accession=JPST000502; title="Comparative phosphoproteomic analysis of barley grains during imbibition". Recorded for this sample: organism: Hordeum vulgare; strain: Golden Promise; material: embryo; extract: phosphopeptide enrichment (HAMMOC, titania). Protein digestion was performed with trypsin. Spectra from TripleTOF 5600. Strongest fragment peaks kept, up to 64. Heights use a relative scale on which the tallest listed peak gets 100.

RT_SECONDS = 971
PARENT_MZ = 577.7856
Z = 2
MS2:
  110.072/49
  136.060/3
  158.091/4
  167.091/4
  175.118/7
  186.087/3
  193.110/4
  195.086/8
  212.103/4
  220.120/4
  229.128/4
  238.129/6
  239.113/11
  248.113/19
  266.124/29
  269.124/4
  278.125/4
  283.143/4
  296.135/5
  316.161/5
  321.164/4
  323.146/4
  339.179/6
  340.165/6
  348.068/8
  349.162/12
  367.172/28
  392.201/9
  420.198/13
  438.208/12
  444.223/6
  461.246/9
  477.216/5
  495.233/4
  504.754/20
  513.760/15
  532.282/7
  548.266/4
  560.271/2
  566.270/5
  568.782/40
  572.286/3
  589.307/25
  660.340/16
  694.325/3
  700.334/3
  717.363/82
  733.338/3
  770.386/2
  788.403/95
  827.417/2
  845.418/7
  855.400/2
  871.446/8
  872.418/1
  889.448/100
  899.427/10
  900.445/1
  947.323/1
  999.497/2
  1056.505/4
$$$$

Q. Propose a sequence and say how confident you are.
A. AGHTAGAGAGAGTR, high

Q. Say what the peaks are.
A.
110.07	immonium H
158.09	y1-NH3
167.09	int GH-CO
175.12	y1
186.09	int GAG
195.09	int GH
238.13	a3
239.11	int HT
248.11	b3-H2O
266.12	b3
278.13	int GHT-H2O
296.14	int GHT
316.16	y3-NH3
339.18	a4
349.16	b4-H2O
367.17	b4
420.20	b5-H2O
438.21	b5
444.22	y5-NH3
461.25	y5
477.22	b6-H2O
495.23	b6
504.75	y12-H2O++
513.76	y12++
532.28	y6
566.27	b7
568.78	precursor-H2O++
572.29	y7-NH3
589.31	y7
660.34	y8
694.33	b9
700.33	y9-NH3
717.36	y9
733.34	b10-H2O
770.39	y10-H2O
788.40	y10
871.45	y11-H2O
872.42	y11-NH3
889.45	y11

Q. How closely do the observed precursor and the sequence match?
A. By calculation the m/z is 577.7867, which means an error of -1.9 ppm.

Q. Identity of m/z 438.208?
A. m/z 438.208 corresponds to b5, i.e. the first 5 residues (AGHTA), charge 1+.